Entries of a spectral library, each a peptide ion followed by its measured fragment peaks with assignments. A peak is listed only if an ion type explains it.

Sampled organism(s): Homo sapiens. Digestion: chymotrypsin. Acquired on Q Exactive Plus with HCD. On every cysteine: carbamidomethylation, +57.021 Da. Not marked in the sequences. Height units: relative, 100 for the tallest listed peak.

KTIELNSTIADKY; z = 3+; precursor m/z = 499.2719
- 609.321 (21) "y5"
- 585.357 (10) "b5"
- 496.239 (35) "y4"
- 425.198 (13) "y3"
- 310.176 (12) "y2"
- 182.081 (29) "y1"
- 147.076 (10) "y2-NH3++"
- 136.076 (100) "immonium Y"
- 102.055 (10) "immonium E"
How sure: 99%

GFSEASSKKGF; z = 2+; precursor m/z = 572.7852
- 940.470 (38) "y9"
- 853.436 (20) "y8"
- 724.397 (45) "y7"
- 653.362 (36) "y6"
- 470.740 (45) "y9++"
- 351.202 (24) "y3"
- 292.128 (20) "b3"
- 274.121 (15) "b3-H2O"
- 205.097 (45) "b2"
- 177.102 (100) "a2"
- 166.086 (14) "y1"
- 120.081 (54) "immonium F"
- 102.055 (44) "immonium E"
How sure: 99%

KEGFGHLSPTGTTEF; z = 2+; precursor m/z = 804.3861
- 1313.656 (18) "b13"
- 1212.601 (26) "b12"
- 1194.581 (16) "b12-H2O"
- 1111.543 (21) "b11"
- 1054.533 (21) "b10"
- 856.428 (100) "b8"
- 839.387 (34) "y8"
- 838.423 (20) "b8-H2O"
- 795.375 (22) "precursor-H2O++"
- 769.397 (86) "b7"
- 752.345 (61) "y7"
- 721.850 (40) "b14++"
- 712.842 (39) "b14-H2O++"
- 657.326 (36) "b13++"
- 656.313 (37) "b6"
- 648.322 (70) "b13-H2O++"
- 606.804 (39) "b12++"
- 597.801 (43) "b12-H2O++"
- 556.282 (17) "b11++"
- 295.128 (21) "y2"
- 277.118 (97) "y2-H2O"
- 258.145 (17) "b2"
- 240.134 (24) "b2-H2O"
- 231.096 (69) "internal TE"
- 205.097 (17) "internal GF"
- 203.102 (24) "internal TT"
- 201.123 (23) "internal LS"
- 185.092 (19) "internal SP"
- 166.086 (38) "y1"
- 120.081 (47) "immonium F"
How sure: 99%

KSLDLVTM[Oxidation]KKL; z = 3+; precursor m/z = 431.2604
- 636.374 (100) "y5"
- 582.339 (38) "y10++"
- 572.379 (51) "y5-CH4SO"
- 557.329 (99) "b5"
- 539.318 (22) "b5-H2O"
- 482.282 (25) "y8++"
- 444.245 (47) "b4"
- 427.217 (42) "b4-NH3"
- 426.235 (24) "b4-H2O"
- 425.586 (29) "precursor-NH3+++"
- 388.293 (29) "y3"
- 318.691 (23) "y5++"
- 316.150 (54) "internal SLD"
- 260.196 (53) "y2"
- 132.102 (38) "y1"
How sure: 99%

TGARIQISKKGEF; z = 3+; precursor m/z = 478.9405
- 808.456 (13) "y7"
- 695.370 (36) "y6"
- 667.383 (100) "y12++"
- 658.872 (17) "y12-NH3++"
- 658.378 (12) "y12-H2O++"
- 638.872 (33) "y11++"
- 635.367 (18) "b12++"
- 627.357 (39) "b6"
- 608.339 (13) "y5"
- 570.846 (7) "b11++"
- 499.299 (9) "b5"
- 473.268 (22) "precursor-NH3+++"
- 472.936 (20) "precursor-H2O+++"
- 386.214 (8) "b4"
- 314.182 (20) "b6++"
- 305.177 (9) "b6-H2O++"
- 216.134 (9) "internal SK"
- 166.086 (47) "y1"
- 159.076 (19) "b2"
- 131.081 (14) "a2"
- 120.081 (80) "immonium F"
- 101.071 (9) "immonium Q"
How sure: 99%

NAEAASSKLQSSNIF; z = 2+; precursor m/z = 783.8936
- 1288.618 (22) "b13"
- 1252.656 (12) "y12"
- 1181.611 (14) "y11"
- 1110.579 (18) "y10"
- 1000.506 (24) "b10"
- 872.447 (12) "b9"
- 701.348 (12) "b14++"
- 457.204 (22) "b5"
- 386.168 (30) "b4"
- 369.139 (10) "b4-NH3"
- 315.130 (67) "b3"
- 298.104 (12) "b3-NH3"
- 289.115 (12) "internal SSN"
- 279.170 (21) "y2"
- 272.125 (13) "internal AEA"
- 228.135 (12) "internal NI"
- 202.082 (11) "internal SN"
- 200.140 (17) "internal NI-CO"
- 186.087 (100) "b2"
- 169.061 (14) "b2-NH3"
- 166.086 (14) "y1"
- 158.092 (45) "a2"
- 120.081 (14) "immonium F"
- 102.055 (17) "immonium E"
How sure: 99%